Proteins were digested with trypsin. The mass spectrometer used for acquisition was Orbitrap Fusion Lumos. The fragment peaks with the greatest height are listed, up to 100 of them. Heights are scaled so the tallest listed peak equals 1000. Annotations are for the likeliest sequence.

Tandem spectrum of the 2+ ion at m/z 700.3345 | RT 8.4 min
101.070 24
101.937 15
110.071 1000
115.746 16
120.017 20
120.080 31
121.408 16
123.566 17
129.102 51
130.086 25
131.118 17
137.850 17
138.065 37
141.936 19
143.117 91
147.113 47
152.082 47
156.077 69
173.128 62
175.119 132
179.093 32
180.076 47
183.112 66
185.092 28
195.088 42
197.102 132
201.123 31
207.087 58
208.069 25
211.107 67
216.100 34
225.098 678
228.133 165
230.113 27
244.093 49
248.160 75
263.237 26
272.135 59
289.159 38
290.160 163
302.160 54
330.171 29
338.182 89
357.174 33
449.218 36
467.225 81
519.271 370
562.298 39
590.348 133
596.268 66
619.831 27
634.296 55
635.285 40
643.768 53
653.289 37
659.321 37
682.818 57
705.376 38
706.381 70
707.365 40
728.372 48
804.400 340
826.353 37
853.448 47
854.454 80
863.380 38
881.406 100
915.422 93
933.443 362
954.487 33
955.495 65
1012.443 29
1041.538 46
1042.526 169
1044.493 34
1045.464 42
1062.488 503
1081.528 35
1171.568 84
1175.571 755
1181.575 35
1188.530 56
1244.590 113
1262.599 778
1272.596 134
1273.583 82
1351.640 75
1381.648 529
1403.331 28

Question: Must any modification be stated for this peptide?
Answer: None to report.

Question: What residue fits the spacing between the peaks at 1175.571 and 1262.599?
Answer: The gap amounts to 87.028; the matching residue is serine (S) at residue mass 87.032.

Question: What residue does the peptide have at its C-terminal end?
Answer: Arginine [R].

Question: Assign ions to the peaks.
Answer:
m/z 175.119: y1 +R
m/z 289.159: y2 +N
m/z 519.271: y4 +MV
m/z 634.296: y5 +D
m/z 804.400: y7 +GL
m/z 933.443: y8 +E
m/z 1062.488: y9 +E
m/z 1175.571: y10 +L
m/z 1262.599: y11 +S
m/z 225.098: b2 +HS
m/z 338.182: b3 +L
m/z 467.225: b4 +E
m/z 596.268: b5 +E
m/z 653.289: b6 +G
m/z 881.406: b8 +LD
m/z 1012.443: b9 +M
m/z 272.135: y2-NH3
m/z 1045.464: y9-NH3
m/z 1244.590: y11-H2O
m/z 207.087: b2-H2O
m/z 449.218: b4-H2O
m/z 635.285: b6-H2O
m/z 197.102: a2
m/z 173.128: int SL-CO
m/z 183.112: int SL-H2O
m/z 201.123: int SL
m/z 110.071: immonium H

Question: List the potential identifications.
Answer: HSLEEGLDMVNR (confidence 0.99)

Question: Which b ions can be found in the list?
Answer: b2, b3, b4, b5, b6, b8 and b9.

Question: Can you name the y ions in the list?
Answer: y1, y2, y4, y5, y7, y8, y9, y10 and y11.